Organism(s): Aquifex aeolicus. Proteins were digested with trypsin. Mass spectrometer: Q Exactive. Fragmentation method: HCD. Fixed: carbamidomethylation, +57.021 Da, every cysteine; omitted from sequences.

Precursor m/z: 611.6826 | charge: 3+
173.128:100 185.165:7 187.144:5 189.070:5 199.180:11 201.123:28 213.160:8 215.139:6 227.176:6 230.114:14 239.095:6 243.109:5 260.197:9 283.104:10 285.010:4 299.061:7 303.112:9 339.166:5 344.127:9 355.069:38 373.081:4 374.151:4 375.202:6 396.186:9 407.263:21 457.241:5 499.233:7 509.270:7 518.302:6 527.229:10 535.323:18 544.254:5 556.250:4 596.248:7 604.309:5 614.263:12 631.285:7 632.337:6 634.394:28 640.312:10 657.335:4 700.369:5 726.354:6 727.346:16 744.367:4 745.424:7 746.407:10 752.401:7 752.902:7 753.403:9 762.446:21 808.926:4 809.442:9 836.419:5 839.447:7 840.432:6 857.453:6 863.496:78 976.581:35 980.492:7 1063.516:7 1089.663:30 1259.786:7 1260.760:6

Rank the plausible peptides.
{"SIMGNAGILITQVQFLK": 0.99}

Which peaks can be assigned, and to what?
a2: 173.128
internal IT-CO: 187.144
internal MG: 189.070
internal IL-CO: 199.180
b2: 201.123
internal IT: 215.139
internal IL: 227.176
internal TQ: 230.114
internal GNA: 243.109
y2: 260.197
internal MGN: 303.112
internal MGNA: 374.151
internal VQF: 375.202
y3: 407.263
internal TQVQ: 457.241
y4-NH3: 518.302
y4: 535.323
b6-H2O: 556.250
b7-NH3: 614.263
b7: 631.285
y5: 634.394
b8-H2O: 726.354
b8-NH3: 727.346
b8: 744.367
y6-NH3: 745.424
y6: 762.446
b9-H2O: 839.447
b9-NH3: 840.432
b9: 857.453
y7: 863.496
y8: 976.581
y9: 1089.663

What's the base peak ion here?
m/z 173.128: a2, the first 2 residues (SI), charge 1+, minus CO.